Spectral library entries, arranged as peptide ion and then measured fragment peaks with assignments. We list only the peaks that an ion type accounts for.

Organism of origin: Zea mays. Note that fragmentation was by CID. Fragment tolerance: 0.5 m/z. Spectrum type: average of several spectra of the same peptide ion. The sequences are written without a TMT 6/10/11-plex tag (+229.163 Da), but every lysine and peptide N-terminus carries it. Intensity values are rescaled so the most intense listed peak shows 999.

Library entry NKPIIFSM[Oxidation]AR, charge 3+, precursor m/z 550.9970
175.07 / 99 y1
229.10 / 129 y2-NH3
344.37 / 301 b1
351.32 / 870 b2^2
456.32 / 911 b4^2
512.83 / 879 b5^2
586.57 / 844 b6^2
620.96 / 215 b7-H2O^2
630.12 / 999 b7^2
654.63 / 143 y9^2
701.52 / 123 b2
703.53 / 123 b8^2
739.19 / 190 b9^2
740.48 / 223 y6
950.61 / 84 y8
Probability correct: 99%

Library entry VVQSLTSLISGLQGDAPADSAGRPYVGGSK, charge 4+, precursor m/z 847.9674
376.37 / 106 y1
520.29 / 106 y3
577.38 / 74 y4
585.98 / 378 b9^2
654.74 / 97 y18^3 or y11^2
714.58 / 540 b12^2
756.58 / 46 b5
795.96 / 563 y14^2
889.24 / 270 y16^2
900.05 / 225 b16^2
917.48 / 999 y17^2
936.57 / 97 y7
981.90 / 276 y18^2 or y28-H2O^3
1038.23 / 114 y19^2
1057.78 / 116 b8 or y20-H2O^2
1066.62 / 211 y20^2
1110.35 / 164 y21^2
1166.91 / 79 y22^2
1170.67 / 220 b9
1227.20 / 113 b23^2
Probability correct: 99%